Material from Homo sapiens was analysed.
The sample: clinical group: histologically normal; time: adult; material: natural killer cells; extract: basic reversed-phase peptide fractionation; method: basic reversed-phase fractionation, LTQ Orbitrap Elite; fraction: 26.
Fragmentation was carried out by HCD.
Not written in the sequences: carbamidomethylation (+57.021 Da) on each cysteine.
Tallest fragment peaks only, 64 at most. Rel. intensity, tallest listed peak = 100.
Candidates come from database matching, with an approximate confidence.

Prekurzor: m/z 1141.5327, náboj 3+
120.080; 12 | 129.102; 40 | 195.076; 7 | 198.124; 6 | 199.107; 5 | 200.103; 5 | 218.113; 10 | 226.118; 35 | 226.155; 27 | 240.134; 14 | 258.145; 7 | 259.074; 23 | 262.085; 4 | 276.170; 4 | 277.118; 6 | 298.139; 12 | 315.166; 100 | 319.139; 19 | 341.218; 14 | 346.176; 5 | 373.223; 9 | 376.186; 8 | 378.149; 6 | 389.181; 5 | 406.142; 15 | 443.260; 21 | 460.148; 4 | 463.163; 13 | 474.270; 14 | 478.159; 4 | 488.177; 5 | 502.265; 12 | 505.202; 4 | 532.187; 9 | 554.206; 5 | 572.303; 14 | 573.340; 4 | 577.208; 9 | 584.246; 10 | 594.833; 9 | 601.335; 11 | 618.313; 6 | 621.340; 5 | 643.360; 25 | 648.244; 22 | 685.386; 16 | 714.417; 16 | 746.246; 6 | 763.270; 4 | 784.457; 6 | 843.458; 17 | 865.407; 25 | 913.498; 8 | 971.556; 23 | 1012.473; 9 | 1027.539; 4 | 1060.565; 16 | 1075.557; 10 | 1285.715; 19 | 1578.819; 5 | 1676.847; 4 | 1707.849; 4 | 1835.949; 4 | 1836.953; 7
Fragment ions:
- 218.11: y2 +QA
- 315.17: y3 +P
- 443.26: y4 +K
- 572.30: y5 +E
- 685.39: y6 +I
- 784.46: y7 +V
- 913.50: y8 +E
- 1060.57: y9 +F
- 594.83: y10 2+ +K
- 1285.72: y11 +P
- 643.36: y11 2+
- 1676.85: y14 +FED
- 1075.56: y18 2+
- 200.10: y2-H2O
- 298.14: y3-NH3
- 259.07: b2-NH3
- 406.14: b3-NH3
- 463.16: b4-NH3
- 577.21: b5-NH3
- 648.24: b6-NH3
- 763.27: b7-NH3
- 198.12: internal-PQ-CO
- 199.11: internal-PT
- 226.12: internal-PQ
- 226.16: internal-PK
- 240.13: internal-EK-H2O
- 258.15: internal-EK
- 276.17: internal-FK
- 277.12: internal-FE
- 319.14: internal-FGN
- 346.18: internal-TFP
- 373.22: internal-PKF
- 376.19: internal-FEV
- 474.27: internal-PTFK
- 502.27: internal-PKFE
- 601.34: internal-PKFEV
- 621.34: internal-PTFKF
- 714.42: internal-PKFEVI
- 120.08: immonium F
Candidate sequences:
  QM[Oxidation]FGNADMNTFPTFKFEDPKFEVIEKPQA, probability 90%
Elemental formula: C156H228N36O47S2; Monoisotopic mass: 3421.5999 Da; Protein match: ATP synthase peripheral stalk subunit F6, mitochondrial (ATP5PF, P18859); Protein positions: 80-108; Protein's organism: Homo sapiens; Observed mass: 3421.576 Da; Residues whose order the peaks leave open: Q1-F11, P12-K15, F16-D18, Q28-A29